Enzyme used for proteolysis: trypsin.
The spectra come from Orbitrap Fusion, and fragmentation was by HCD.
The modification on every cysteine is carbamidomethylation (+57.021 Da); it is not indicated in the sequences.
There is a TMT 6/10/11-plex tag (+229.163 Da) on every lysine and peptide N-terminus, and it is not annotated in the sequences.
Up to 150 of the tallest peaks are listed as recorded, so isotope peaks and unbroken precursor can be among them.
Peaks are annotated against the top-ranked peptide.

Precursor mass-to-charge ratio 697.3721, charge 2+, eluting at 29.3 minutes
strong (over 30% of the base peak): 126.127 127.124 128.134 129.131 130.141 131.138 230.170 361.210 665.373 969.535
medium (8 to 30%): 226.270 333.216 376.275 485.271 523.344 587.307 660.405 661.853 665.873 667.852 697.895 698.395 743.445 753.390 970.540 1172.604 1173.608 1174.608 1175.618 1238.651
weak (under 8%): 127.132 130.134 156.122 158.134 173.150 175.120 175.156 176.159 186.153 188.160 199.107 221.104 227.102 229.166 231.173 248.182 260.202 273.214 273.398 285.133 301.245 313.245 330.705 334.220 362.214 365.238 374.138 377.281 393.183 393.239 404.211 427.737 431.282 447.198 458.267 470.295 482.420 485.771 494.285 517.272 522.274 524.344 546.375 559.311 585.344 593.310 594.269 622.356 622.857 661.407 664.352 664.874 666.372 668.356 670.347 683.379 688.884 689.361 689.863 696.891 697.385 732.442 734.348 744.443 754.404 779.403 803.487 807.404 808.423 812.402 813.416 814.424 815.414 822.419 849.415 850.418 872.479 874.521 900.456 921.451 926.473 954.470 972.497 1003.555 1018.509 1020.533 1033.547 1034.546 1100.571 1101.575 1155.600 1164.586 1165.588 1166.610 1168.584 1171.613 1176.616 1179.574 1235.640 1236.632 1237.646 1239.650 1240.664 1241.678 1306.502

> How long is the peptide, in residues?
Peptide length = 7 residues.

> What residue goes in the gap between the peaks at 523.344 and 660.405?
Difference 137.061, in line with histidine (H) (residue mass 137.059).

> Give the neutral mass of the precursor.
1392.730 Da, which is the difference m/z − 1.00728 multiplied by 2.

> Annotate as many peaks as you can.
y1	376.275
y2	523.344
y3	660.405
y6	1033.547
y6^2	517.272
b1	361.210
b2	458.267
b3	587.307
b4	734.348
y4-64	743.445
y5-64	872.479
y6-64	969.535
y6-64^2	485.271
b4-64	670.347
b5-64	807.404
b6-64	954.470
a1	333.216
a3	559.311
parent-64^2	665.373
int PEM(+15.99)	374.138
whole tag	230.170
tag reporter	126.127
tag reporter	127.124
tag reporter	127.132
tag reporter	128.134
tag reporter	129.131
tag reporter	130.134
tag reporter	130.141
tag reporter	131.138
whole tag+i	231.173
a1+i	334.220
b1+i	362.214
y1+i	377.281
y6-64^2+i	485.771
y2+i	524.344
y3+i	661.407
parent-64^2+i	665.873
parent-64^2+2i	666.372
y4-64+i	744.443
y6-64+i	970.540
y6+i	1034.546

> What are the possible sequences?
MPEM(+15.99)HFK
Confidence in the match: 99%

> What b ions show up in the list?
b1, b2, b3 and b4.